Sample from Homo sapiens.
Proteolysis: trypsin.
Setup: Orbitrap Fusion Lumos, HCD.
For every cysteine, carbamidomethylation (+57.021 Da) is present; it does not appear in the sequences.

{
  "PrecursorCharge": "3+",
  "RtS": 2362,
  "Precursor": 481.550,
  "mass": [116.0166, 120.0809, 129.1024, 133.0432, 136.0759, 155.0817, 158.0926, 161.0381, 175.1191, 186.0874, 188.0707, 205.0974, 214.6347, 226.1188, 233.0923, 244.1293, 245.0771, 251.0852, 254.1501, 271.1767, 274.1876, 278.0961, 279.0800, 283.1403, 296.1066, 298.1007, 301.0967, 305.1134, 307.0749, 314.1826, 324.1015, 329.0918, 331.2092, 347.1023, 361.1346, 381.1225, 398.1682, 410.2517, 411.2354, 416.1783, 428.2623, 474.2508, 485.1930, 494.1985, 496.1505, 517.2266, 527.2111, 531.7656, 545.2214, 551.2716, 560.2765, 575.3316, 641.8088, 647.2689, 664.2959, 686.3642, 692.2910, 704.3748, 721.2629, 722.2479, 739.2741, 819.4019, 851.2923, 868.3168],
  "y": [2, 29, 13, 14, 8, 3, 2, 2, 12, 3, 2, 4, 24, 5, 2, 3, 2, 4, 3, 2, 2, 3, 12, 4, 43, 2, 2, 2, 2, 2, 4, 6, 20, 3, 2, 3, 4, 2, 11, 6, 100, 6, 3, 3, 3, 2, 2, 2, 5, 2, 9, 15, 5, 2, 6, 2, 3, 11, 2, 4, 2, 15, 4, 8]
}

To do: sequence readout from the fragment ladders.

Neutral precursor mass: 1441.628 Da, from m/z 481.550 at charge 3+.

y ladder, starting at 19.018 for water plus a proton, read from the C-terminus:
y1 175.1191: +156.1013 = R
y2 274.1876: +99.0685 = V
y3 331.2092: +57.0216 = G
y4 428.2623: +97.0531 = P
y5 575.3316: +147.0693 = F
y6 704.3748: +129.0432 = E
y7 819.4019: +115.0271 = D
From the last y ion up to MH+: 623.23 = a stretch of undetermined residues

Starting from a proton (1.007), the b series reads from the N-terminus:
b2 324.1015: +323.0942 = a gap consistent with C(+57.02) + Y
b3 381.1225: +57.0210 = G
b4 496.1505: +115.0280 = D
b6 739.2741: +243.1236 = a gap consistent with D + K, or R + S
b7 868.3168: +129.0427 = E

Given the precursor mass, the b ion at 496.1505 and the y ion at 819.4019 break bonds that are 128.09 apart: K

Together the steps give [323.0942]GDKDEFPGVR, with each open stretch written as its mass.

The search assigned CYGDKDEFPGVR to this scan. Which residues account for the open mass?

The gap of 323.0942 is C[Carbamidomethyl]Y, calculated 323.094.
Total: 1441.630 Da calculated, 1441.628 Da from the precursor.

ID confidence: 99%
Fragment ions: {"120.0809": "immonium F", "133.0432": "a1", "136.0759": "immonium Y", "155.0817": "internal PG", "158.0926": "y1-NH3", "175.1191": "y1", "214.6347": "y4++", "244.1293": "internal DK", "245.0771": "internal DE", "254.1501": "internal PGV", "274.1876": "y2", "296.1066": "a2", "314.1826": "y3-NH3", "324.1015": "b2", "331.2092": "y3", "361.1346": "b6-H2O++", "381.1225": "b3", "410.2517": "y4-H2O", "411.2354": "y4-NH3", "416.1783": "internal GDKD", "428.2623": "y4", "474.2508": "y8++", "496.1505": "b4", "531.7656": "y9++", "551.2716": "y10-H2O++", "560.2765": "y10++", "575.3316": "y5", "641.8088": "y11++", "686.3642": "y6-H2O", "704.3748": "y6", "721.2629": "b6-H2O", "722.2479": "b6-NH3", "739.2741": "b6", "819.4019": "y7", "851.2923": "b7-NH3", "868.3168": "b7"}